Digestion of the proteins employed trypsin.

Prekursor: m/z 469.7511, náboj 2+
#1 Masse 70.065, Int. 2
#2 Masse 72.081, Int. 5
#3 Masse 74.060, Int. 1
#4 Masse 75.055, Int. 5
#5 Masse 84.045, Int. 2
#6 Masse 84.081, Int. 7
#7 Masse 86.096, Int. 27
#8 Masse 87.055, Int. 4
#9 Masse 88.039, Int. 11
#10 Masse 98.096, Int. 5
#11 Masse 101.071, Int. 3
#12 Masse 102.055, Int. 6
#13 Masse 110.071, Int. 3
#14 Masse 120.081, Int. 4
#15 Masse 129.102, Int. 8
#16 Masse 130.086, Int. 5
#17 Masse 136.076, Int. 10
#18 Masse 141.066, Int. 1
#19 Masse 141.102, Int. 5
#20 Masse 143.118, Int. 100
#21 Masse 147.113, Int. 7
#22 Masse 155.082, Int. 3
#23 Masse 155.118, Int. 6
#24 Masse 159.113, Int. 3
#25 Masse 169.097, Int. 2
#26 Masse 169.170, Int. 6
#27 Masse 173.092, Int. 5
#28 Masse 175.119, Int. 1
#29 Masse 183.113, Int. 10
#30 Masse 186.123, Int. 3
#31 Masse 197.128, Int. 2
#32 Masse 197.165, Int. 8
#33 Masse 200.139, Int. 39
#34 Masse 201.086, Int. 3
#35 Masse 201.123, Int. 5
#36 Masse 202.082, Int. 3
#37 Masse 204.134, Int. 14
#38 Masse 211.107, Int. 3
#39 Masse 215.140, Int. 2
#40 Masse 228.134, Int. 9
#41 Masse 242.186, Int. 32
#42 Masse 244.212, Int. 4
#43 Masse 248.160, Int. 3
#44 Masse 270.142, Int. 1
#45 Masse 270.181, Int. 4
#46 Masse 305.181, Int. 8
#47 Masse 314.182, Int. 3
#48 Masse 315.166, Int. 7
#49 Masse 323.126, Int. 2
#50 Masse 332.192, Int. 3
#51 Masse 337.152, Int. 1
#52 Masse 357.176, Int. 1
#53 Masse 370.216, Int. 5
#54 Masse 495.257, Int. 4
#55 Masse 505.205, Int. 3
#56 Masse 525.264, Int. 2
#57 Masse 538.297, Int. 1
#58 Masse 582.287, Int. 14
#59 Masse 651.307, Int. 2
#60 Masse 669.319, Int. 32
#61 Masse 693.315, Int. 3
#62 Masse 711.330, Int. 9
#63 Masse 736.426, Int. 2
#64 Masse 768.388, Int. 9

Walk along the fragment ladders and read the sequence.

Precursor at m/z 469.7511 and 2+, hence neutral mass 937.488 Da.

y series, read from the C-terminus, starting from water plus a proton (19.018):
y1 147.113: +128.095 = K
y2 248.160: +101.047 = T
y3 305.181: +57.021 = G
y5 525.264: +220.083 = a gap that could be G + Y
y6 582.287: +57.023 = G
y7 669.319: +87.032 = S
y8 768.388: +99.069 = V
MH+ exceeds the last y ion by 170.11, corresponding to L/I with the terminal +57.02

Partial sequence: (cam)-LVSG<gap 220.083>GTK. Each L may be isoleucine.

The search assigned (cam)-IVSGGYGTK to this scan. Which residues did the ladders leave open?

220.083 Da is GY, whose residues add up to 220.085.
The peptide's calculated mass is 937.487 Da.

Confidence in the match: fairly high, 90%
Assignments: y1 +K 147.113 | y2 +T 248.160 | y3 +G 305.181 | y5 +GY 525.264 | y6 +G 582.287 | y7 +S 669.319 | y8 +V 768.388 | b2 +(cam)-IV 270.181 | y1-18 129.102 | y1-17 130.086 | y7-18 651.307 | a1 143.118 | a2 242.186 | SGG internal 202.082 | imm(V) 72.081 | imm(T) 74.060 | imm(K-17) 84.081 | imm(L/I) 86.096 | imm(Y) 136.076